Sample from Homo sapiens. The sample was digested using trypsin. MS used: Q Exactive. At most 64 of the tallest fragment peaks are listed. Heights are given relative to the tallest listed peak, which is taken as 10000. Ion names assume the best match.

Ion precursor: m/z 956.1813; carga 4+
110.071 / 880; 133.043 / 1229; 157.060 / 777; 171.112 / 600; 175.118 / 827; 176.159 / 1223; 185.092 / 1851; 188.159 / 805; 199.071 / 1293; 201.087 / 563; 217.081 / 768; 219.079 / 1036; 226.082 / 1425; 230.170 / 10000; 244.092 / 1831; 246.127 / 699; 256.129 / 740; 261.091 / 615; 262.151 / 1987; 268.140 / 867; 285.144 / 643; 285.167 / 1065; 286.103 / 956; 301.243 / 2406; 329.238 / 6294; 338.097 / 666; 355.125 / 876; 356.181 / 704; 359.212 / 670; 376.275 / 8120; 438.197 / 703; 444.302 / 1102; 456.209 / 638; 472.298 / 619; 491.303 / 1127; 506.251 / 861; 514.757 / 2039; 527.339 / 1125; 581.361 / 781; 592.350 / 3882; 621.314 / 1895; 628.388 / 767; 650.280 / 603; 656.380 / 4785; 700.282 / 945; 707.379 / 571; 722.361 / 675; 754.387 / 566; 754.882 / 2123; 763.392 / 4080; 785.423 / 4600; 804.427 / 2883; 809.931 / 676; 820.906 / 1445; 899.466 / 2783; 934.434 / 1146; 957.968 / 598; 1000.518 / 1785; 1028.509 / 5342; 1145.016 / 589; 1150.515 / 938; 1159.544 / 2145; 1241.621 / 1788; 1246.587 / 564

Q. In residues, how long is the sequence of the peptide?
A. The peptide is 29 residues long.

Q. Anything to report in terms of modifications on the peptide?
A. Yes. To be listed: a TMT 6/10/11-plex tag on the N-terminus, carbamidomethylation on C16, deamidation on N18 and a TMT 6/10/11-plex tag on K29.

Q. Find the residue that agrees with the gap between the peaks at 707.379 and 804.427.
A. The spacing comes out at 97.048. That corresponds to proline (P), residue mass 97.053.

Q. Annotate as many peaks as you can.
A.
376.275: y1
491.303: y2
592.350: y3
707.379: y4
804.427: y5
1241.621: y9
621.314: y9²⁺
763.392: y11²⁺
820.906: y12²⁺
1145.016: y17²⁺
329.238: b1
527.339: b3
656.380: b4
785.423: b5
899.466: b6
1028.509: b7
1159.544: b8
1246.587: b9
754.387: y11-H2O²⁺
754.882: y11-NH3²⁺
301.243: a1
628.388: a4
1000.518: a7
199.071: int SE-H2O
201.087: int EA
217.081: int SE
219.079: int MS
226.082: int EN-H2O
244.092: int EN
261.091: int EM
285.167: int QR
438.197: int PPEN
650.280: int PPENPD
700.282: int PTEENE
133.043: immonium C(cam)
230.170: tag ion

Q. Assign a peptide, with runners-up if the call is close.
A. {"[+229.1629]-VPTEENEMSSEADMEC[+57.0215]LN[+0.9840]QRPPENPDTDK[+229.1629]": "98%"}

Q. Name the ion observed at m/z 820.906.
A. The ion y12²⁺ gives the peak at m/z 820.906; it corresponds to the last 12 residues (NQRPPENPDTDK), charge 2+.

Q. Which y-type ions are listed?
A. y1, y2, y3, y4, y5, y9, y11, y12 and y17.

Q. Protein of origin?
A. Heat shock protein 105 kDa (HSPH1, Q92598), residues 501 to 529.

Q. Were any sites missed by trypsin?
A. None were missed.